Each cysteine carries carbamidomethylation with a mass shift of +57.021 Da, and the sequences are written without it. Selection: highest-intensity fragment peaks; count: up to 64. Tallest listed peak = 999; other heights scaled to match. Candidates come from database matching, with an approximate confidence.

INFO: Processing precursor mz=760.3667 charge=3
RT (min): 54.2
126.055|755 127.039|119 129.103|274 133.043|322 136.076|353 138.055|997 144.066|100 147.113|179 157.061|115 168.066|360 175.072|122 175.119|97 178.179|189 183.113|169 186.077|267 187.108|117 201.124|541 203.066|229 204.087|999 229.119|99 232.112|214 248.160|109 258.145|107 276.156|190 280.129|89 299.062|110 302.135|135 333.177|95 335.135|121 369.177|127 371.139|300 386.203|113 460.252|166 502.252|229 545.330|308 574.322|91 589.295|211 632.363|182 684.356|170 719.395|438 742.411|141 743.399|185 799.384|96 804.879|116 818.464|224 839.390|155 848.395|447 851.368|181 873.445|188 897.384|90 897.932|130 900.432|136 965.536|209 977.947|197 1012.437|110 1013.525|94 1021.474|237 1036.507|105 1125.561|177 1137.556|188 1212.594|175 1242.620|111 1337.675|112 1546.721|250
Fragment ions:
147.11 y1 +K
460.25 y5
589.30 y6 +E
873.45 y9 +GNI
1036.51 y10 +Y
1137.56 y11 +T
1337.68 y13 +TV
203.07 b2 +SD
302.14 b3 +V
129.10 y1-H2O
201.12 y2-NH3
386.20 y4-NH3
175.07 a2
335.14 int YGN
136.08 immonium Y
Leading candidate: SDVSDISTHTVTYGNIEGNAAK 90%
Modified residues: none
Elemental formula: C95H151N27O38
Theoretical neutral mass: 2278.0713 Da
Mass error: +3.0 ppm
Matched intensity: 22%
Backbone bonds with an ion: 9 of 21
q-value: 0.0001

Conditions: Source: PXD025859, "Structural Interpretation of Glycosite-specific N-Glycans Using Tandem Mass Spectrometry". Proteins reduced (DTT), alkylated (iodoacetamide), trypsin digested twice, desalted on C18/HLB; intact glycopeptides enriched by Oasis MAX and/or ZIC-HILIC in different orders; some treated with exoglycosidases; LC-MS/MS on Orbitrap Fusion Lumos with stepped collision energy. Experimental condition: organism: Mus musculus; material: brain; treatment: hexosaminidase. enzyme=trypsin. The instrument was Orbitrap Fusion Lumos, and the fragmentation method was HCD.